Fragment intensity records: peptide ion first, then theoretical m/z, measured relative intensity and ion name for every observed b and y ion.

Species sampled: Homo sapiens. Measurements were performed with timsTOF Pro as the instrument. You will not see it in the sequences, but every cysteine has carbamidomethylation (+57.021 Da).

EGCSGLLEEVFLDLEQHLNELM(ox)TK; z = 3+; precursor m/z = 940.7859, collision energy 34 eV
347.102  60.8 b3
395.196  65.7 y3
604.240  53.9 b6
686.350  37.8 y11++
717.324  39.9 b7
846.366  56.0 b8
873.940  73.4 y14++
923.474  100.0 y15++
975.409  7.0 b9
978.954  79.7 b17++
987.996  93.0 y16++
1109.059  54.5 y18++
1165.601  41.3 y19++

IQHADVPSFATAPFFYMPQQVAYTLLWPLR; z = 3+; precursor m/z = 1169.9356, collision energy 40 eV
385.256  100.0 y3
571.335  22.2 y4
664.341  73.3 b6
684.419  16.3 y5
792.948  96.3 y13++
797.503  56.3 y6
858.469  63.7 y14++
898.551  47.4 y7
962.459  54.1 b17++
1061.614  45.9 y8
1135.595  71.1 y18++
1167.579  69.6 b11
1188.578  50.4 b21++
1238.616  45.9 b12

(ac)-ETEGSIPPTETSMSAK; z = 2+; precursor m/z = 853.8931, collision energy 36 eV
459.172  100.0 b4
546.204  79.2 b5
659.288  65.4 b6
853.394  68.5 b8
854.392  97.7 y8
1048.498  72.3 y10
1248.614  83.8 y12

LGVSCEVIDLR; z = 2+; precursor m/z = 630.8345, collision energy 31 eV
288.203  78.8 y2
357.213  46.0 b4
403.230  33.9 y3
615.382  54.0 y5
646.286  100.0 b6
744.425  28.1 y6
745.355  34.5 b7
904.456  66.1 y7
973.466  34.5 b9
991.488  20.1 y8
1090.556  11.5 y9
1147.578  61.5 y10

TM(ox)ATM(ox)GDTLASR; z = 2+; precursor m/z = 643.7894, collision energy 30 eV
421.175  89.4 b4
719.368  100.0 y7
866.404  72.0 y8
967.451  90.7 y9
1038.488  77.3 y10

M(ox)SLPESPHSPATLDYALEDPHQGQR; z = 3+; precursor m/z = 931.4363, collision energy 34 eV
540.265  46.8 y9++
575.784  43.8 y10++
682.829  73.7 b13++
740.343  100.0 b14++
821.875  50.3 b15++
837.396  81.3 y7
857.393  46.2 b16++
913.935  72.5 b17++
949.456  50.3 y17++
1079.523  38.0 y9
1150.560  39.2 y10

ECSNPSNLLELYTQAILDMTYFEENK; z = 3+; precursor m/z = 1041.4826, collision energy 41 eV
390.198  60.0 y3
519.241  24.3 y4
588.208  54.3 b5
645.290  100.0 y10++
666.309  60.0 y5
675.240  38.6 b6
789.283  44.3 b7
801.379  72.9 y13++
829.373  6.4 y6
902.367  70.7 b8
930.420  77.1 y7
1061.461  57.1 y8
1144.494  48.6 b10
1289.572  43.6 y10